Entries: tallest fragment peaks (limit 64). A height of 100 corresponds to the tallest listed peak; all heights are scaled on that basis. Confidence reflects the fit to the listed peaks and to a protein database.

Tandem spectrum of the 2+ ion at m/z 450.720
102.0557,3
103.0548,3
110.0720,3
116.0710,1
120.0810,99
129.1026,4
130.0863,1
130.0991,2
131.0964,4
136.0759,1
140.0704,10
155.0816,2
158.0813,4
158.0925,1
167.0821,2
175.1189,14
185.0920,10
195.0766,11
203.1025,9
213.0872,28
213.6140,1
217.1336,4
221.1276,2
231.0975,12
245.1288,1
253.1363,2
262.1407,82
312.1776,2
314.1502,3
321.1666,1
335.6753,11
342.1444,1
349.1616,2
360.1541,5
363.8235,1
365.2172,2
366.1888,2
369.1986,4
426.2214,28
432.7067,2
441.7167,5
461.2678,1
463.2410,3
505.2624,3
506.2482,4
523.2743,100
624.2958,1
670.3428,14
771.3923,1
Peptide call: ETFPGGHR, 0.99
Modified residues: none
Calculated monoisotopic mass: 899.4250 Da
Backbone bonds with an ion: 7 of 7
Precursor neutral mass: 899.425 Da
Order not fixed by the main ion series: none
Marked peaks:
175.1189,y1
312.1776,y2
369.1986,y3
426.2214,y4
213.6140,y4(2+)
523.2743,y5
262.1407,y5(2+)
670.3428,y6
335.6753,y6(2+)
771.3923,y7
231.0975,b2
158.0925,y1-NH3
506.2482,y5-NH3
213.0872,b2-H2O
360.1541,b3-H2O
102.0557,a1
203.1025,a2
441.7167,p-H2O(2+)
155.0816,internal PG
217.1336,internal FP-CO
245.1288,internal FP
349.1616,internal PGGH
110.0720,H immonium
120.0810,F immonium

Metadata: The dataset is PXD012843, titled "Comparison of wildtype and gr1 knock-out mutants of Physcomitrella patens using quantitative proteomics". Species of origin: Physcomitrium patens. Sample conditions: material: protonema; treatment: high light; time: 1 h; mixed genotypes: wild type background (plastid roGFP2 sensor line) and gr1 knockout. Digestion: trypsin. Fragmentation was carried out by HCD, with Q Exactive as the instrument.